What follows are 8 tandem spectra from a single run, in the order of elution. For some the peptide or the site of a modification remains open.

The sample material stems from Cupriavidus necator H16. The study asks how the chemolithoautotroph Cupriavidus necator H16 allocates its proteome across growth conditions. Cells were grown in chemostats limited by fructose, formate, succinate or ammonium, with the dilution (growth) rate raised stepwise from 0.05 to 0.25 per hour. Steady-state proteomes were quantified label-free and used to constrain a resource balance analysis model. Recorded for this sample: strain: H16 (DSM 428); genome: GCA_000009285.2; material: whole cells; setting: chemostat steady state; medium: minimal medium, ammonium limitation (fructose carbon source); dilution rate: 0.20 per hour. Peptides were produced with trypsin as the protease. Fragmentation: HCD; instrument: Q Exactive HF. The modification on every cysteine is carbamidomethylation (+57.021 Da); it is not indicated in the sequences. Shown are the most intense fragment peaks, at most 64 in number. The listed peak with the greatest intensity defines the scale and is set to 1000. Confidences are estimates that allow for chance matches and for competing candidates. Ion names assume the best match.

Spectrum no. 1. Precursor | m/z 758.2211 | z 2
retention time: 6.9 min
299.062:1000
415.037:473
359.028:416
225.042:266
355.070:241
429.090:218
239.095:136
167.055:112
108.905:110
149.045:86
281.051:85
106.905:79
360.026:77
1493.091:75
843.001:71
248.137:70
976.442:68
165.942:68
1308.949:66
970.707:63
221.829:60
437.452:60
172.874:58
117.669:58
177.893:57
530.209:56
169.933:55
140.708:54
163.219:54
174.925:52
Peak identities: none made
Leading candidate: none found

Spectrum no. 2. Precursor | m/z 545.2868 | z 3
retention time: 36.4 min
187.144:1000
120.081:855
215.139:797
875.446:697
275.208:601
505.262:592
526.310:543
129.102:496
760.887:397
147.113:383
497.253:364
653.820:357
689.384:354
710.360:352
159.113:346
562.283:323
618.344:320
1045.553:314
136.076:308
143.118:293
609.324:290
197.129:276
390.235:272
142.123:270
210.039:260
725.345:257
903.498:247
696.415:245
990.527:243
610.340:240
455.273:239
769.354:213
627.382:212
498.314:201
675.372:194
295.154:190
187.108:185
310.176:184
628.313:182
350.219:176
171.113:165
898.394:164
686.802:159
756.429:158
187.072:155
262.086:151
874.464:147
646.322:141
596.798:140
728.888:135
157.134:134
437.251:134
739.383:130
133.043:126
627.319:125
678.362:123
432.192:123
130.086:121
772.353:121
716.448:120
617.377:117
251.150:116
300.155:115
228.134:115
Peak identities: none made
Leading candidate: unidentified
A peptide near this m/z would explain some peaks: VHIM[Oxidation]LEECGLEYK, 3+, precursor 546.26. Ions: y1 147.11, y2 310.18, b3 350.22, b4 497.25, y5 609.32, b5 610.34, b6 739.38, y6 769.35, y7 898.39

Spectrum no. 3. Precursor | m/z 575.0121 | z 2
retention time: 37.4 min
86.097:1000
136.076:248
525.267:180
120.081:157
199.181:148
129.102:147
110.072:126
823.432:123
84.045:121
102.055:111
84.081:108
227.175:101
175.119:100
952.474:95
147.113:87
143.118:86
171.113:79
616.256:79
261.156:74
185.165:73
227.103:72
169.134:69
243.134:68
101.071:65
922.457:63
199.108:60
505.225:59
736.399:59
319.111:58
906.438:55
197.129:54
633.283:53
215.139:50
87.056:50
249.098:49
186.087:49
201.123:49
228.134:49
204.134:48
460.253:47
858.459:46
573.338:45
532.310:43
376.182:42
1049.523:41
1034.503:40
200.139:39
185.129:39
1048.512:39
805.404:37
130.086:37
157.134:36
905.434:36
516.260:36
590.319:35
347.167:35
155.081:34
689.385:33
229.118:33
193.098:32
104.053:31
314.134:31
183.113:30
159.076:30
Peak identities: none made
Leading candidate: unassigned

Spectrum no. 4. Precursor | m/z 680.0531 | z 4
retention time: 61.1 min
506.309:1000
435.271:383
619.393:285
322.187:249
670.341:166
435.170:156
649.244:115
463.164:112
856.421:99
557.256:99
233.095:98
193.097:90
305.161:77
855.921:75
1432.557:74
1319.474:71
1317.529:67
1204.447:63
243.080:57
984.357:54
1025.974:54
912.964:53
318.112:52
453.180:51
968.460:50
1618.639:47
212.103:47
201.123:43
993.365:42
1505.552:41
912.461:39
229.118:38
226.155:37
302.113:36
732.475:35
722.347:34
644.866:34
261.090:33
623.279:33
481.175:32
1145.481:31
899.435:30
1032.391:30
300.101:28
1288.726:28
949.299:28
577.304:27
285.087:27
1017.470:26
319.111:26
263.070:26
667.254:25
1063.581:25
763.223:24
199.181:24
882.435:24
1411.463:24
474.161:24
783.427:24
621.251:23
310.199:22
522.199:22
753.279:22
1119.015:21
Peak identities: none made
Leading candidate: unknown

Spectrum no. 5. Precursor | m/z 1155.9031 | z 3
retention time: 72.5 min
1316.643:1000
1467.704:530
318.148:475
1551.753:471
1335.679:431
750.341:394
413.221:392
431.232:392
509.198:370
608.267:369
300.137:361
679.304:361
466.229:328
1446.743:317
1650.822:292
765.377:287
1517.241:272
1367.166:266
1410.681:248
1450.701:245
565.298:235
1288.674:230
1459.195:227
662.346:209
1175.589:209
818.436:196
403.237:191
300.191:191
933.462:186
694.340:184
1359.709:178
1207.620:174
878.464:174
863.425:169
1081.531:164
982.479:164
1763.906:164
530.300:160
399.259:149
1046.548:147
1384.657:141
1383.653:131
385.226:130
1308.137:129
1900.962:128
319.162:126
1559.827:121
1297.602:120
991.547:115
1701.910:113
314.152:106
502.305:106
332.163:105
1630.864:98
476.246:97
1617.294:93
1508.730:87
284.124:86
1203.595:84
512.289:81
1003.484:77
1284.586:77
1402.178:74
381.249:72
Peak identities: none made
Leading candidate: no reliable match

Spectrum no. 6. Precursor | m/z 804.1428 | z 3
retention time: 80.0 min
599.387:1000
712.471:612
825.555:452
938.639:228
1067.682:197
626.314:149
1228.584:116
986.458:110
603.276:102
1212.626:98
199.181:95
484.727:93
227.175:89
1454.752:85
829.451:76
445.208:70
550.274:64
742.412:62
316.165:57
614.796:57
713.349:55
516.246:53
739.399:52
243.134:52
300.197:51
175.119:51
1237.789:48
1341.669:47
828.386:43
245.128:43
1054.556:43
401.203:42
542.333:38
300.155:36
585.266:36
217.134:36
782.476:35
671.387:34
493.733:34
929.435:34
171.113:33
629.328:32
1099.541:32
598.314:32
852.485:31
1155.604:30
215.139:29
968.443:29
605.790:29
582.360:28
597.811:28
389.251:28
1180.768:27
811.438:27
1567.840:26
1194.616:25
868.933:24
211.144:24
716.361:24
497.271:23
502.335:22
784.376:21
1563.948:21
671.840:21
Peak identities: none made
Leading candidate: none found

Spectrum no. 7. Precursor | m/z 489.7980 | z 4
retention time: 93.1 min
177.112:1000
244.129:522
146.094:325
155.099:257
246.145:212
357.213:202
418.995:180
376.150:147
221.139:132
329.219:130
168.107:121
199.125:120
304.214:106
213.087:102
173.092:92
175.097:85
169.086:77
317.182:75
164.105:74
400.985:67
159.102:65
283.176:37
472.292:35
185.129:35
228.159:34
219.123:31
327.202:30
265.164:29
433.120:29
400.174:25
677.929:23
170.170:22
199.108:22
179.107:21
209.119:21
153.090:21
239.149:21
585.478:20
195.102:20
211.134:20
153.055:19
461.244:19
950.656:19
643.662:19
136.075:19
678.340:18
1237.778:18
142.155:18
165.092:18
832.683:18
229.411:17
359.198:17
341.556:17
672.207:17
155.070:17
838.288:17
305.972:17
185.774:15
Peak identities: none made
Leading candidate: none found

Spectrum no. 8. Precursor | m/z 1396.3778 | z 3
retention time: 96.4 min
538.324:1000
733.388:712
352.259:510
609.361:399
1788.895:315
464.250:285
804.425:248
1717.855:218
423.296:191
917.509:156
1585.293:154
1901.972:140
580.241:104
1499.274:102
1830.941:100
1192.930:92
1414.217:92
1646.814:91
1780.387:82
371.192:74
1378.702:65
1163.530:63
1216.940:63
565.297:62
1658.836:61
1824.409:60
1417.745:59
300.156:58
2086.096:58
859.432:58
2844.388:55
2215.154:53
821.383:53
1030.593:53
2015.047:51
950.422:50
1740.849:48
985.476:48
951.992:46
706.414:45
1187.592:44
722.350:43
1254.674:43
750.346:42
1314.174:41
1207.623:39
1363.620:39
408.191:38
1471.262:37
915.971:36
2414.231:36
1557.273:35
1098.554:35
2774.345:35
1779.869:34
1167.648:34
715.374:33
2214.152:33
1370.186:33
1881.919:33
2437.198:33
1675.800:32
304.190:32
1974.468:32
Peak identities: none made
Leading candidate: unassigned